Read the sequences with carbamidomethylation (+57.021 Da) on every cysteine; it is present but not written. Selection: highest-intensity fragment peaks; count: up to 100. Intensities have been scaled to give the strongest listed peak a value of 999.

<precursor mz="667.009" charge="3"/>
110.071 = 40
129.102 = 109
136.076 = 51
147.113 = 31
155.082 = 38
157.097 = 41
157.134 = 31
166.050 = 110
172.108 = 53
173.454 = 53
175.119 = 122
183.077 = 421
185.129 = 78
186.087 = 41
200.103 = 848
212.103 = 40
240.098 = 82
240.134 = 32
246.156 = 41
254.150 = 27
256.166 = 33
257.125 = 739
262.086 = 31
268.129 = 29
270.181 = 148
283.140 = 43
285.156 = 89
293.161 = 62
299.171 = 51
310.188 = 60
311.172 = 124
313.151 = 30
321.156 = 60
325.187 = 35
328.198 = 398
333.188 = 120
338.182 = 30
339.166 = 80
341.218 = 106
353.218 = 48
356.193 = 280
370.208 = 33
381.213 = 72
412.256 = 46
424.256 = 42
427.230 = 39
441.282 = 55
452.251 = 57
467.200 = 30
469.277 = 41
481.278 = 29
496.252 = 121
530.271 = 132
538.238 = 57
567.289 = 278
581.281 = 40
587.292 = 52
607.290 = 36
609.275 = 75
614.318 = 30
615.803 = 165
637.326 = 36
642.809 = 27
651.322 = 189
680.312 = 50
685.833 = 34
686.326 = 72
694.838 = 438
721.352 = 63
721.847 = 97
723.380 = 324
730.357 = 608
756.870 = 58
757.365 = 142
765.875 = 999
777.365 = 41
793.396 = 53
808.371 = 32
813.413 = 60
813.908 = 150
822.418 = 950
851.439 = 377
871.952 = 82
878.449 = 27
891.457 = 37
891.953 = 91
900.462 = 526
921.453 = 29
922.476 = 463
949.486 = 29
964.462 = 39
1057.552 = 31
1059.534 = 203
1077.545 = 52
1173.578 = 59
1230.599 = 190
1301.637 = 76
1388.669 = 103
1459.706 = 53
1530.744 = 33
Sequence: AQGVIAASAGNHAQGVAYSAR
Probability: 0.99
Formula: C84H135N29O28
Monoisotopic mass: 1998.0031 Da
Share of listed intensity explained: 87%
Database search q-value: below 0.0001
What each peak is: y1+ 175.12, y2+ 246.16, y3+ 333.19, y4+ 496.25, y5+ 567.29, y7+ 723.38, y8+ 851.44, y9+ 922.48, y10+ 1059.53, y10++ 530.27, y11+ 1173.58, y11++ 587.29, y12+ 1230.60, y12++ 615.80, y13+ 1301.64, y13++ 651.32, y14+ 1388.67, y14++ 694.84, y15+ 1459.71, y15++ 730.36, y16+ 1530.74, y16++ 765.88, y17++ 822.42, y18++ 871.95, y19++ 900.46, b2+ 200.10, b3+ 257.13, b4+ 356.19, b5+ 469.28, b12+ 1077.55, y12-NH3++ 607.29, y13-NH3++ 642.81, y14-H2O++ 685.83, y14-NH3++ 686.33, y15-H2O++ 721.35, y15-NH3++ 721.85, y16-H2O++ 756.87, y16-NH3++ 757.37, y17-H2O++ 813.41, y17-NH3++ 813.91, y19-H2O++ 891.46, y19-NH3++ 891.95, b2-NH3+ 183.08, b3-NH3+ 240.10, b4-H2O+ 338.18, b4-NH3+ 339.17, b5-NH3+ 452.25, a2+ 172.11, a4+ 328.20, a5+ 441.28, internal GV-CO 129.10, internal GV 157.10, internal IA-CO 157.13, internal IA 185.13, internal QG 186.09, internal IAA 256.17, internal GVI 270.18, internal QGV 285.16, internal GVIA 341.22, immonium H 110.07, immonium Y 136.08

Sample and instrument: The study covers Sulfurospirillum multivorans and Sulfurospirillum cavolei NBRC 109482. Sample details: material: cells; extract: crude extract, short SDS gel cleanup. For digestion, trypsin was used. Mass spectrometer Orbitrap Fusion, fragmentation HCD.